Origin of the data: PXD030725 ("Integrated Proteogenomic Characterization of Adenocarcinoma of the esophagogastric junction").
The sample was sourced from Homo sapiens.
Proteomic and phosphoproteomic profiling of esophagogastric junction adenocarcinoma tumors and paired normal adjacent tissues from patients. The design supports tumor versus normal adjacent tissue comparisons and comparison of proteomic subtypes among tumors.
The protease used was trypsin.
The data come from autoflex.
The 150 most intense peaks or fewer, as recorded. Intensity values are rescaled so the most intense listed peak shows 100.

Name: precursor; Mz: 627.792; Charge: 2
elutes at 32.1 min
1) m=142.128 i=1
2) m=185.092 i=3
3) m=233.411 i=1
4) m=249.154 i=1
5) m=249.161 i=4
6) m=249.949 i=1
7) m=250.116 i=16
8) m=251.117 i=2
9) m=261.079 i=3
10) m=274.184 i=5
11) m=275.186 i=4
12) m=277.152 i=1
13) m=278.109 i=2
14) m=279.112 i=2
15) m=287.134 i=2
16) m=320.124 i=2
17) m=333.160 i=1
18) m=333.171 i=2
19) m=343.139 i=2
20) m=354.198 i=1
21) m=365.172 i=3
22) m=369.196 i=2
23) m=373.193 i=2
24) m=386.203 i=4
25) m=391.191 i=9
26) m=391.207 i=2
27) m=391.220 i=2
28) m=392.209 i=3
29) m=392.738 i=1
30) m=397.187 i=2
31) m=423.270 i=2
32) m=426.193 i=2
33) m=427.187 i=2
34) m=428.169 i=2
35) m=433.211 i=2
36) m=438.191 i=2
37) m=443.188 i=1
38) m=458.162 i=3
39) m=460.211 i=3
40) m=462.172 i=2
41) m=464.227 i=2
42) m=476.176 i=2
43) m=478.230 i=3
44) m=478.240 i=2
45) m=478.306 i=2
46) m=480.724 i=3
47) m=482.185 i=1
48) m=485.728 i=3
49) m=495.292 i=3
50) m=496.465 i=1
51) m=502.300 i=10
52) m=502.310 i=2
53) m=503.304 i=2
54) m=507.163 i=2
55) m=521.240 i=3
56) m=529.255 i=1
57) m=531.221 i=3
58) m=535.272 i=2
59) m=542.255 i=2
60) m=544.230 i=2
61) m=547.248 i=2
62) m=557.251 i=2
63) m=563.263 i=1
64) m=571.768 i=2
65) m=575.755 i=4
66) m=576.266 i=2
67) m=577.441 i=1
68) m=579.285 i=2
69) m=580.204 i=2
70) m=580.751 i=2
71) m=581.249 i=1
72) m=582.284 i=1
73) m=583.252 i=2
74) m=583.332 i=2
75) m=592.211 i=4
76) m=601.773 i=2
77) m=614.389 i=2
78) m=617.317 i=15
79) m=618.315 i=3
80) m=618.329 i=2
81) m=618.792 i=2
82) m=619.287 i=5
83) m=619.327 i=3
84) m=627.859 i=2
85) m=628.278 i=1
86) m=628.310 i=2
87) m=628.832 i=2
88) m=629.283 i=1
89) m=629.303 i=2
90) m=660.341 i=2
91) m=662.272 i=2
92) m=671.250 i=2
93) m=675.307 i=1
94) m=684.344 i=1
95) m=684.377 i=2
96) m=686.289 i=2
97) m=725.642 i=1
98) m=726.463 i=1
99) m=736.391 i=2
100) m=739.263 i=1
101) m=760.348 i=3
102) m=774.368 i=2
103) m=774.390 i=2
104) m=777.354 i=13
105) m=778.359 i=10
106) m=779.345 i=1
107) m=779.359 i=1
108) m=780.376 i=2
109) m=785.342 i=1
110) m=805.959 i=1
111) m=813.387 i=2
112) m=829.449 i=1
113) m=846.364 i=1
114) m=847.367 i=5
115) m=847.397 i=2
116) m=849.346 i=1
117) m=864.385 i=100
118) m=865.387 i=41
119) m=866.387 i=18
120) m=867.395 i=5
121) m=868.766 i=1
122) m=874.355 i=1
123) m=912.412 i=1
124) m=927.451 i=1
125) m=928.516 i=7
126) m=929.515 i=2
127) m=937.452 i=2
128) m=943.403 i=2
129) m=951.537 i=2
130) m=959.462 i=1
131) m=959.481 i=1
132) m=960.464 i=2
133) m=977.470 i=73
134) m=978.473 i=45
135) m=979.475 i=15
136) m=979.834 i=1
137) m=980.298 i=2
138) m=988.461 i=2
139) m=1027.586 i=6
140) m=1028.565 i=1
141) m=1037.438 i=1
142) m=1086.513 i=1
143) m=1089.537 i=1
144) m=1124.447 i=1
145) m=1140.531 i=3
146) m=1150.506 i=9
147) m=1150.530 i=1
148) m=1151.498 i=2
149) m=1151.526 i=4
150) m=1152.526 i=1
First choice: NYLSC[Carbamidomethyl]DVEVR
Conf.: 99%
Bonds covered: 7 of 9
Source protein: Glycerol-3-phosphate dehydrogenase, mitochondrial (GPD2, P43304)
Measured neutral mass: 1253.569 Da
Residues the ladder does not order: V7-E8, V9-R10
Explained peaks:
* 249.161 = int YL-CO
* 250.116 = a(2)
* 251.117 = a(2) isotope
* 274.184 = y(2)
* 277.152 = int YL
* 278.109 = b(2)
* 373.193 = b(3)-H2O
* 386.203 = y(3)-NH3
* 391.191 = b(3)
* 460.211 = b(4)-H2O
* 476.176 = int LSC[Carbamidomethyl]D
* 478.230 = b(4)
* 480.724 = y(8)-NH3++
* 502.300 = y(4)
* 503.304 = y(4) isotope
* 617.317 = y(5)
* 618.315 = y(5) isotope
* 618.792 = p-H2O++
* 619.287 = p-NH3++
* 777.354 = y(6)
* 778.359 = y(6) isotope
* 779.359 = y(6) 2nd isotope
* 846.364 = y(7)-H2O
* 847.367 = y(7)-NH3
* 864.385 = y(7)
* 865.387 = y(7) isotope
* 866.387 = y(7) 2nd isotope
* 867.395 = y(7) 3rd isotope
* 959.462 = y(8)-H2O
* 960.464 = y(8)-NH3
* 977.470 = y(8)
* 978.473 = y(8) isotope
* 979.475 = y(8) 2nd isotope
* 1140.531 = y(9)